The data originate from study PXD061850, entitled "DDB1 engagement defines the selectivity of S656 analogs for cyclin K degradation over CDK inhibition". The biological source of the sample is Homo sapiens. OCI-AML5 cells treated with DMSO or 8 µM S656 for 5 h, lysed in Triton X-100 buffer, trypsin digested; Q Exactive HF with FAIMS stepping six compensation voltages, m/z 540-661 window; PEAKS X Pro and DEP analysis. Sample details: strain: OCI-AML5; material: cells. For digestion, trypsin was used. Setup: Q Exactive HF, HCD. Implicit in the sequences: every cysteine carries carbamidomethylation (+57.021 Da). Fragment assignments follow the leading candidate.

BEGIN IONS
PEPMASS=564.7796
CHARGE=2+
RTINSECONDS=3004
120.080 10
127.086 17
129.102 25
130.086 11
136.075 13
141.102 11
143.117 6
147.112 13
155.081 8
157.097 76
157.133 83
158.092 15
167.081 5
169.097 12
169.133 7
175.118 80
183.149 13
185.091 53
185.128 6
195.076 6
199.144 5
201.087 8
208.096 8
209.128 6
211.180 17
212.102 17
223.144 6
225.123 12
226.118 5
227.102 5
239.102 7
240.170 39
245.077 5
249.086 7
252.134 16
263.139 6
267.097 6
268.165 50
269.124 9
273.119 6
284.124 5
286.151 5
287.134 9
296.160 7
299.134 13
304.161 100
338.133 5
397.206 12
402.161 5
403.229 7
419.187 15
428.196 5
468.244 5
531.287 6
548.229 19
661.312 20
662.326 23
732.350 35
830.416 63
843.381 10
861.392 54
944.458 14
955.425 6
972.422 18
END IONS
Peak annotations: y1+ +R at 175.118 | y2+ +E at 304.161 | y3+ +D at 419.187 | y4+ +E at 548.229 | y5+ +L at 661.312 | y6+ +A at 732.350 | y7+ +E at 861.392 | b2+ +(+26)-LQ at 268.165 | b3+ +E at 397.206 | b4+ +A at 468.244 | y1-NH3+ at 158.092 | y2-H2O+ at 286.151 | y2-NH3+ at 287.134 | y3-NH3+ at 402.161 | y7-H2O+ at 843.381 | y8-NH3+ at 972.422 | a2+ at 240.170 | internal-AL-CO at 157.133 | internal-AL at 185.128 | internal-EA at 201.087 | internal-ED at 245.077
Candidate sequences: {"(+26)-LQEALEDER": "strong, 90%"}
Modified residues: an acetaldehyde adduct on the N-terminus | Monoisotopic mass: 1127.5459 Da | Share of listed intensity explained: 51% | Cleavages seen: 7 of 8 | From protein: Switch-associated protein 70 (SWAP70, Q9UH65) | Position in protein: 429-437 | Protein's organism: Homo sapiens | Residues whose order the peaks leave open: L1-Q2